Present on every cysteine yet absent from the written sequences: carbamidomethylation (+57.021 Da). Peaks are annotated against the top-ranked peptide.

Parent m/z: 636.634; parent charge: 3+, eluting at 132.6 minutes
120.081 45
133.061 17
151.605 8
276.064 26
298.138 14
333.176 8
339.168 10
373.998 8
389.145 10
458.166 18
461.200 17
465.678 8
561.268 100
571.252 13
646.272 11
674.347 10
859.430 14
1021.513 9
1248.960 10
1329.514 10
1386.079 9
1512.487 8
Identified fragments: 333.176 [y3], 561.268 [y5], 674.347 [y6], 859.430 [y8], 276.064 [b2], 389.145 [b3], 458.166 [b4-H2O], 571.252 [b5-H2O], 461.200 [PSFE internal], 120.081 [imm. F]
Likeliest peptide: DCLSLPSFENAIPMGEK - high
Monoisotopic mass: 1906.8805 Da | From protein: Complement factor H (CFH, P08603) | Position in protein: 988-1004 | Protein's organism: Homo sapiens | Precursor neutral mass: 1906.880 Da | Stretches of unproven order: D1-C2, S4-E9, N10-A11, P13-M14, G15-K17

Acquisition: The sample is from Homo sapiens. Digested with trypsin. Acquisition: HCD on LTQ Orbitrap Elite.